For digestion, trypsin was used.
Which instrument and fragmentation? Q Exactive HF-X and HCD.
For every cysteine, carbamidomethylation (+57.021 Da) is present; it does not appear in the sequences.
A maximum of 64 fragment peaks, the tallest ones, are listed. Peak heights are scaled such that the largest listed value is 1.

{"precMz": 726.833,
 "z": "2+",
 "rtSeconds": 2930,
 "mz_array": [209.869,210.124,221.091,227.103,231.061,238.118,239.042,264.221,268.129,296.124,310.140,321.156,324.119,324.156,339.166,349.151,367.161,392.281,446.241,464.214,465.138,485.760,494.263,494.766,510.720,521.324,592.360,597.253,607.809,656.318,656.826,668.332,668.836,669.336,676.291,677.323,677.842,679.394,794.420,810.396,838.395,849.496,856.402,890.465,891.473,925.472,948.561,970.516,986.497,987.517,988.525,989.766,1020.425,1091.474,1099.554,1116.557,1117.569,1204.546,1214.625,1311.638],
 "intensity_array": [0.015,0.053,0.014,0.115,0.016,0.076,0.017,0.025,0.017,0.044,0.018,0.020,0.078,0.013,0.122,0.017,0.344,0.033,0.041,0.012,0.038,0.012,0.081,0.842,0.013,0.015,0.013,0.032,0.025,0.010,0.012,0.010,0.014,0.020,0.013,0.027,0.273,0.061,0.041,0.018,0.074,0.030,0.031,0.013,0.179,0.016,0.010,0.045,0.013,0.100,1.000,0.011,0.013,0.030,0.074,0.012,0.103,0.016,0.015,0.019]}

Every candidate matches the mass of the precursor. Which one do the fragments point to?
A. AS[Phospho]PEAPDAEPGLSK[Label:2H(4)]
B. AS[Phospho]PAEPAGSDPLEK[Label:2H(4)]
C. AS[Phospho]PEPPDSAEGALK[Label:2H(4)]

It is C, AS[Phospho]PEPPDSAEGALK[Label:2H(4)]. Ion matches (b and y): 7 for A, 4 for B and 15 for C.

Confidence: 0.99
Fragment annotation: 988.525: y10, 494.766: y10^2+, 367.161: b4-98, 677.842: p-98^2+, 891.473: y9, 227.103: int(PE), 1117.569: y11, 238.118: b3-98, 1099.554: y11-18, 679.394: y7, 970.516: y10-18, 794.420: y8, 446.241: y9^2+, 465.138: b4, 392.281: y4, 597.253: int(PPDSAE), 1091.474: b12-98, 264.221: y2, 607.809: y12^2+, 310.140: int(PPD), 239.042: b2, 1204.546: b13-98, 521.324: y5, 1214.625: y12, 1020.425: b11-98, 676.291: b7-98, 592.360: y6, 324.156: int(PEP), 485.760: y10-18^2+, 464.214: b5-98